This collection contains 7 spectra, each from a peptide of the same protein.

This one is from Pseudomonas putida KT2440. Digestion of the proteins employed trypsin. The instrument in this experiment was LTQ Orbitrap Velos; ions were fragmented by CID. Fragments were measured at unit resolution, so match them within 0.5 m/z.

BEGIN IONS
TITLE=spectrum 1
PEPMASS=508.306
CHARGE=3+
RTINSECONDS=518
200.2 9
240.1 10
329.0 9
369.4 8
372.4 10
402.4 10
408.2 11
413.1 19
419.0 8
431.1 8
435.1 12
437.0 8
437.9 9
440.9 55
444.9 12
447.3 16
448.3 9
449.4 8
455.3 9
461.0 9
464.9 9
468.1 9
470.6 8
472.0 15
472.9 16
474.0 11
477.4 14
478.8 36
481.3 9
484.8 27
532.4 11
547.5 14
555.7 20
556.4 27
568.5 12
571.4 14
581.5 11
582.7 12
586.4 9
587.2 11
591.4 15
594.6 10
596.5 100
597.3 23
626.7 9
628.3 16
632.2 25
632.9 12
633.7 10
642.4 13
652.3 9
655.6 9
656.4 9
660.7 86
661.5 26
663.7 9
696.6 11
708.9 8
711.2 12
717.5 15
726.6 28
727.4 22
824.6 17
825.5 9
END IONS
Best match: AAAKPAAKTAAAKPAGK, 0.99
Identified fragments:
372.4 y4
571.4 y6
642.4 y7
472.0 y10++
591.4 y13++
655.6 y14++
726.6 y16++
581.5 b7
660.7 b15++
440.9 b15+++
478.8 y16-H2O+++

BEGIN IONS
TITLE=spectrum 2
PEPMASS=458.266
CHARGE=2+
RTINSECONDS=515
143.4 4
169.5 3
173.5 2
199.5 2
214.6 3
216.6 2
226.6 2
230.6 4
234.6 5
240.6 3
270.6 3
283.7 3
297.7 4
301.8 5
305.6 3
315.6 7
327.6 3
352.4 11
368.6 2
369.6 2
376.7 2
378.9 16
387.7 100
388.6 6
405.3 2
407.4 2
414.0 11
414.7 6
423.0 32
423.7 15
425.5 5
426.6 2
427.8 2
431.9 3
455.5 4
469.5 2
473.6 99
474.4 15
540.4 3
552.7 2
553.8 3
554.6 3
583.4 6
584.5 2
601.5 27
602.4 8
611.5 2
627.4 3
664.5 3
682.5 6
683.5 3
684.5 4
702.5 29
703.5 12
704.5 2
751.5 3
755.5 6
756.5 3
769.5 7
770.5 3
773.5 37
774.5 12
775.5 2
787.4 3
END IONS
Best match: AAATKPAASK, 0.99
Identified fragments:
473.6 y5
601.5 y6
702.5 y7
773.5 y8
423.0 y9++
540.4 b6
611.5 b7
682.5 b8
769.5 b9
684.5 y7-H2O
755.5 y8-H2O
414.0 y9-H2O++
425.5 b5-H2O
664.5 b8-H2O
751.5 b9-H2O
426.6 b5-H2O isotope
474.4 y5 isotope
602.4 y6 isotope
683.5 b8 isotope
703.5 y7 isotope
770.5 b9 isotope
774.5 y8 isotope

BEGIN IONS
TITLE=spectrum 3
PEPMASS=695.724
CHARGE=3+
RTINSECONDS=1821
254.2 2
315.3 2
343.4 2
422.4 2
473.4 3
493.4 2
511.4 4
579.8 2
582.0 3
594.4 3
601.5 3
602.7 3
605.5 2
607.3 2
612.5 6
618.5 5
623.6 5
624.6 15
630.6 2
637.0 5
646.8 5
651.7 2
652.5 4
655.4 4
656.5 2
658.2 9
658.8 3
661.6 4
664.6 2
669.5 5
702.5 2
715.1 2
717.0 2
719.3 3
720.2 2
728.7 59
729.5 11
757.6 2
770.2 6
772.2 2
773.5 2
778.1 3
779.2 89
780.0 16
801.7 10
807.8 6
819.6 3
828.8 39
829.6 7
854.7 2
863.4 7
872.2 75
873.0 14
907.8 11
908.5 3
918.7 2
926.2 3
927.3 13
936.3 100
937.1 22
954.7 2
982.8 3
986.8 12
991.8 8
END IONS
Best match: LTGASVTPISSRAAATKPAASK, 0.99
Identified fragments:
473.4 y5
601.5 y6
728.7 y15++
779.2 y16++
828.8 y17++
872.2 y18++
907.8 y19++
936.3 y20++
624.6 y20+++
986.8 y21++
658.2 y21+++
254.2 b3-H2O
511.4 b6-H2O

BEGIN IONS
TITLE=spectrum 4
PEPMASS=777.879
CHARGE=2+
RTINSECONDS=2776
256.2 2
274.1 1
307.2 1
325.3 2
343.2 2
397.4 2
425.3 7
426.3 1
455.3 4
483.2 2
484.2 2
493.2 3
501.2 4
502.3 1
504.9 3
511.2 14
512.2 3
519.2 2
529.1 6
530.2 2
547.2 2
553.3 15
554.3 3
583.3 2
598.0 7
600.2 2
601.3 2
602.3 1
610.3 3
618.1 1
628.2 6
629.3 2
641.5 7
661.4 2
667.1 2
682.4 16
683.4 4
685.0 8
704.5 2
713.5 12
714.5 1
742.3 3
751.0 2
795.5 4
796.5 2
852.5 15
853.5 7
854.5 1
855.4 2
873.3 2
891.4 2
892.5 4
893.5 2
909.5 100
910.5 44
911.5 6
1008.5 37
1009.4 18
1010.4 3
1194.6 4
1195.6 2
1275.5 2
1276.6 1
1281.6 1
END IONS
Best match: EGSSWVGGIEKYSR, 0.99
Identified fragments:
425.3 y3
553.3 y4
682.4 y5
795.5 y6
852.5 y7
909.5 y8
455.3 y8++
1008.5 y9
504.9 y9++
1194.6 y10
598.0 y10++
641.5 y11++
685.0 y12++
713.5 y13++
892.5 y8-NH3
343.2 b4-H2O
529.1 b5-H2O
628.2 b6-H2O
742.3 b8-H2O
855.4 b9-H2O
426.3 y3 isotope
554.3 y4 isotope
683.4 y5 isotope
796.5 y6 isotope
853.5 y7 isotope
893.5 y8-NH3 isotope
910.5 y8 isotope
1009.4 y9 isotope
1195.6 y10 isotope

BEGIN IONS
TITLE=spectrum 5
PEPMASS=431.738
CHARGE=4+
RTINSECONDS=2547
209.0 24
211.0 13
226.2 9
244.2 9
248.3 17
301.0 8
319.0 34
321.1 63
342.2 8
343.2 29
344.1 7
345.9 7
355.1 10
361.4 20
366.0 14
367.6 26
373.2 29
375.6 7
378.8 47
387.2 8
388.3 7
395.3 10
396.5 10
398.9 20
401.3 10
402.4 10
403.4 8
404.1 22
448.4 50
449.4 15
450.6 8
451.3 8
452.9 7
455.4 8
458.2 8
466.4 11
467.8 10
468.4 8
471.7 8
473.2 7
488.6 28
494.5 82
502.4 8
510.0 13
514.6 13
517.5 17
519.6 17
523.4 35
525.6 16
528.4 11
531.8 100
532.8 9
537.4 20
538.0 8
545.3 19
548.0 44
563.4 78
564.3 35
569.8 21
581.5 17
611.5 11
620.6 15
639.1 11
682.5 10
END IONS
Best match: NEIKALHQQVDSLTK, 0.99
Identified fragments:
248.3 y2
361.4 y3
448.4 y4
563.4 y5
620.6 y11++
494.5 y13+++
244.2 b2
404.1 b7++
467.8 b8++
531.8 b9++
581.5 b10++
639.1 b11++
682.5 b12++
528.4 y9++ or a5
449.4 y4 isotope
564.3 y5 isotope

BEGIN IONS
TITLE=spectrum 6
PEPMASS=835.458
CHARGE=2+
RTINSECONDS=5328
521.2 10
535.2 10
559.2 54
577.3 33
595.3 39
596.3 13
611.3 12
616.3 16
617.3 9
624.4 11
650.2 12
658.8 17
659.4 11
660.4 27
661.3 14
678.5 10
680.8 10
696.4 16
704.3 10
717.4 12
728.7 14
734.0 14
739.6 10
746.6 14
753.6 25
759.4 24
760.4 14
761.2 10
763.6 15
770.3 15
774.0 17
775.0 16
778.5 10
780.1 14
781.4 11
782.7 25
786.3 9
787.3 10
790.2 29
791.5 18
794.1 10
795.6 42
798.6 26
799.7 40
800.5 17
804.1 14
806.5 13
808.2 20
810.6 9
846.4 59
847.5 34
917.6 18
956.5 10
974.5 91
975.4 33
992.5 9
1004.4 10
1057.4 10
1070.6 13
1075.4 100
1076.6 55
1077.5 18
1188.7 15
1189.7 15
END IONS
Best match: (pyro)-QIEKLTGASVTPISSR, 0.99
Identified fragments:
559.2 y5
660.4 y6
759.4 y7
846.4 y8
917.6 y9
974.5 y10
1075.4 y11
1188.7 y12
780.1 y15++
595.3 b5
696.4 b6
956.5 y10-H2O
577.3 b5-H2O
992.5 b10-H2O
596.3 b5 isotope
661.3 y6 isotope
760.4 y7 isotope
847.5 y8 isotope
975.4 y10 isotope
1076.6 y11 isotope

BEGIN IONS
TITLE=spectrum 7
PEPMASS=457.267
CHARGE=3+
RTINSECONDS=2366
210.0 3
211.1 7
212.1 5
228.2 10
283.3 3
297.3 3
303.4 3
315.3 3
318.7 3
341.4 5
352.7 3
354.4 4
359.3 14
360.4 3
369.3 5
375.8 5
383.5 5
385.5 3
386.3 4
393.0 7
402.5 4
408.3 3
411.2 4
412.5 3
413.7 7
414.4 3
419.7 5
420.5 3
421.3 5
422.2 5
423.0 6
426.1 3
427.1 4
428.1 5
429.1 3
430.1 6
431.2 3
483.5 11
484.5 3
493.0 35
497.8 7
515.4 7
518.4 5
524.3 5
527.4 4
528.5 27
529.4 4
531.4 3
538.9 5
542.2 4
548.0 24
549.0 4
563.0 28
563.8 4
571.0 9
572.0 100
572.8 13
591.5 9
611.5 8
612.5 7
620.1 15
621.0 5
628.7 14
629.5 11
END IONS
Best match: LNSAISRLGVPSR, 0.99
Identified fragments:
359.3 y3
515.4 y5
493.0 y9++
528.5 y10++
572.0 y11++
228.2 b2
315.3 b3
386.3 b4
563.0 y11-H2O++
620.1 y12-H2O++
628.7 y12++ or y6
360.4 y3 isotope

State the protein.
Polyhydroxyalkanoate granule-associated protein GA2 (PP_5007, Q88D21).

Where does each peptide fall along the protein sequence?
EGSSWVGGIEKYSR (10-23), LNSAISRLGVPSR (99-111), NEIKALHQQVDSLTK (112-126), QIEKLTGASVTPISSR (127-142), LTGASVTPISSRAAATKPAASK (131-152), AAATKPAASK (143-152), AAAKPAAKTAAAKPAGK (161-177).

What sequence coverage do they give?
Residue count: 85 covered of 261 total (33%).